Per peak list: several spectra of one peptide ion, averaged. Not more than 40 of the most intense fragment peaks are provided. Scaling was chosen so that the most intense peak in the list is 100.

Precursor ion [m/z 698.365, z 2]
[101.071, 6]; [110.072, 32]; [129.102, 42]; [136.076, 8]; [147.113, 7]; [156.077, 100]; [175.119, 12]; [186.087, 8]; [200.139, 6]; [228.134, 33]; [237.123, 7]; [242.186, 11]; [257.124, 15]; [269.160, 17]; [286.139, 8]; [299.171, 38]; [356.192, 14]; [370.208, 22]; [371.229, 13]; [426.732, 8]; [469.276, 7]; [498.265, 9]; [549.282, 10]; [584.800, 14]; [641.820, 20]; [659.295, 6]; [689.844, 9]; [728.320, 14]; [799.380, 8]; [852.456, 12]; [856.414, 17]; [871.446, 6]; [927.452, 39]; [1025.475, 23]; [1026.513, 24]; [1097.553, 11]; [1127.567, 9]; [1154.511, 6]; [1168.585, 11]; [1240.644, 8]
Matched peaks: 101.071 Q immonium, 110.072 H immonium, 156.077 y1, 186.087 int(NA), 200.139 a2, 228.134 b2, 257.124 int(NAA), 269.160 y2, 299.171 b3, 356.192 int(NAAV), 370.208 b4, 469.276 b5, 498.265 y4, 549.282 y10^2, 584.800 y11^2, 641.820 y12^2, 689.844 parent-NH3^2, 728.320 y6, 856.414 y7, 927.452 y8, 1026.513 y9, 1097.553 y10, 1127.567 b11, 1168.585 y11, 1240.644 b12
Top candidate: INAAVAKDDTQIH
Reliability: 99%
Mods: none
Elemental formula: C59H98N18O21
From protein: 5-methyltetrahydropteroyltriglutamate--homocysteine methyltransferase (metE, P25665)
Protein positions: 627-639
Organism: Escherichia coli
Stretches of unproven order: T10-Q11

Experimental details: Organism(s): Escherichia coli. The data were collected using HCD fragmentation.